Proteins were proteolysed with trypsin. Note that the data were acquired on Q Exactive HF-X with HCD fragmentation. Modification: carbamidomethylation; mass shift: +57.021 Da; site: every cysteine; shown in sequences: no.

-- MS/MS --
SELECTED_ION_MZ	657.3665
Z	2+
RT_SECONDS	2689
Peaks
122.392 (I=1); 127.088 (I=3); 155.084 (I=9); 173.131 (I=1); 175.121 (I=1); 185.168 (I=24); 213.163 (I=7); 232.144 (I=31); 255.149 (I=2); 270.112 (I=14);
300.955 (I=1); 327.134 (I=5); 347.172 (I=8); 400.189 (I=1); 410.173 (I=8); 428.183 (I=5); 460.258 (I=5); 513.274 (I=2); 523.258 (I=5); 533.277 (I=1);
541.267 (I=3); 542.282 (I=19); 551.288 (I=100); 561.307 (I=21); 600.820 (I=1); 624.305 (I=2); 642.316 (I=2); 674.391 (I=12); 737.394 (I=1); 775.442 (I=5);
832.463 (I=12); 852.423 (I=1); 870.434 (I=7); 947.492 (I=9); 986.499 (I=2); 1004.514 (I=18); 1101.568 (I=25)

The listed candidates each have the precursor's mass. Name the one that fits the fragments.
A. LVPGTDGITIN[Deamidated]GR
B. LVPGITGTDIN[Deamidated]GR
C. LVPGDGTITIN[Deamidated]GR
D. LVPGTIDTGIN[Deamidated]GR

Answer C: LVPGDGTITIN[Deamidated]GR.

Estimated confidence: near certain
Ions assigned: int PG-CO (127.088), int PG (155.084), y1 (175.121), a2 (185.168), b2 (213.163), y2 (232.144), int PGD (270.112), int PGDG (327.134), y3 (347.172), int PGDGT (428.183), y4 (460.258), int PGDGTI (541.267), y11-H2O^2+ (542.282), y11^2+ (551.288), y5 (561.307), y12^2+ (600.820), y6 (674.391), y7 (775.442), y8 (832.463), y9 (947.492), y10-H2O (986.499), y10 (1004.514), y11 (1101.568)